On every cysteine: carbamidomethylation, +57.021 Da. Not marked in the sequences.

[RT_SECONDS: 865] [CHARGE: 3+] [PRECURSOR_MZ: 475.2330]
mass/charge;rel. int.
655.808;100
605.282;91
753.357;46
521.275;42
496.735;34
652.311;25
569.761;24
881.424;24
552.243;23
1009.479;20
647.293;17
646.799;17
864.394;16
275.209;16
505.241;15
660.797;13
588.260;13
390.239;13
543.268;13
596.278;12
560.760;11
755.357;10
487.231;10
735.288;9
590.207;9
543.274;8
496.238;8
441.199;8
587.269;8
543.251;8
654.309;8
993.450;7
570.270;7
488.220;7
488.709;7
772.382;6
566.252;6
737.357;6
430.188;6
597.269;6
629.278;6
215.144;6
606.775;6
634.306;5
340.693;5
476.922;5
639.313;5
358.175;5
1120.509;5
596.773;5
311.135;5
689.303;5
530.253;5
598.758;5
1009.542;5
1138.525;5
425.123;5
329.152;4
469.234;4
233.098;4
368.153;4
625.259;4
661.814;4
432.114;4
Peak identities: y_2 +KK = 275.21 | y_3 +D = 390.24 | y_4 +M = 521.28 | y_5 +M = 652.31 | y_6 +T = 753.36 | y_7 +Q = 881.42 | y_8 +Q = 1009.48 | y_8++ = 505.24 | y_9 +E = 1138.53 | y_9++ = 569.76 | y_10++ +A = 605.28 | y_11++ +T = 655.81 | b_5 = 543.27 | b_7 +QT = 772.38 | y_5-H2O = 634.31 | y_7-NH3 = 864.39 | y_8-H2O++ = 496.24 | y_8-NH3++ = 496.74 | y_9-H2O = 1120.51 | y_9-H2O++ = 560.76 | y_10-H2O++ = 596.28 | y_10-NH3++ = 596.77 | y_11-H2O++ = 646.80 | y_11-NH3++ = 647.29 | b_6-NH3 = 654.31 | b_7-NH3 = 755.36 | prec-H2O+++ = 469.23 | internal QQT = 358.18 | y_10-NH3++ isotope = 597.27
Sequence: LTAEQQTMMDKK (confidence 99%)
Mods: none
Calculated mass: 1422.6847 Da
Matched intensity: 71%
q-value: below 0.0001
Observed mass: 1422.677 Da
Stretches of unproven order: none

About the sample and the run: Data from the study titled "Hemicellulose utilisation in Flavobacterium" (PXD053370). Biological source: Flavobacterium sp. F52. Digestion was done with trypsin. Acquired on Orbitrap Fusion.